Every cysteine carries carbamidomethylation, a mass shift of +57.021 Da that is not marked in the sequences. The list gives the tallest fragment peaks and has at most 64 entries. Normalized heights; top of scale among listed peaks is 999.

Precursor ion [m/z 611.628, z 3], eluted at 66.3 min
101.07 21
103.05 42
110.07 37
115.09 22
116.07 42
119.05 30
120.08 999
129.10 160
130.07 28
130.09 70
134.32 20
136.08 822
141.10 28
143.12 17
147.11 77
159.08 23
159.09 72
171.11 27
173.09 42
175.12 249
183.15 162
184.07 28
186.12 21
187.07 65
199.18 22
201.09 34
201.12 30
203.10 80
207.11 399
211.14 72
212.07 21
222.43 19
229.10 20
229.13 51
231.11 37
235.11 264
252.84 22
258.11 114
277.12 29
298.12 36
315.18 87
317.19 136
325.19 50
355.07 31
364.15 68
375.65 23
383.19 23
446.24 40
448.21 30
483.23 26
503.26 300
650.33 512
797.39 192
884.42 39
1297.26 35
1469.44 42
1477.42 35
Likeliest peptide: YAEFPLNNSFFGEAAR - firm
Mods: none; Formula: C85H117N21O25; Matched intensity: 77%; Backbone bonds with an ion: 9 of 15; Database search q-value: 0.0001; Observed mass: 1831.862 Da
Peak identities: 120.08 is immonium F, 136.08 is immonium Y, 650.33 is y6, 207.11 is a2, 503.26 is y5, 235.11 is b2, 175.12 is y1, 797.39 is y7, 183.15 is int PL-CO, 317.19 is y3, 258.11 is int GEA, 211.14 is int PL, 364.15 is b3, 187.07 is int GE, 229.13 is y2-NH3, 325.19 is int PLN, 173.09 is int AE-CO, 446.24 is y4, 884.42 is y8, 201.09 is int AE, 277.12 is int EF, 229.10 is int NN

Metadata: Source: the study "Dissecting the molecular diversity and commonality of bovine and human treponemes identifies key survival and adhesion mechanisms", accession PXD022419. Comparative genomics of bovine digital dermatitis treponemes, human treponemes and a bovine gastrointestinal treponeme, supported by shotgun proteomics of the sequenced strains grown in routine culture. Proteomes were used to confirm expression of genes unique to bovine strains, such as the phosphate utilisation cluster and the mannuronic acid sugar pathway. Experimental condition: material: cell pellet. The digestion used trypsin. The instrument in this experiment was Q Exactive.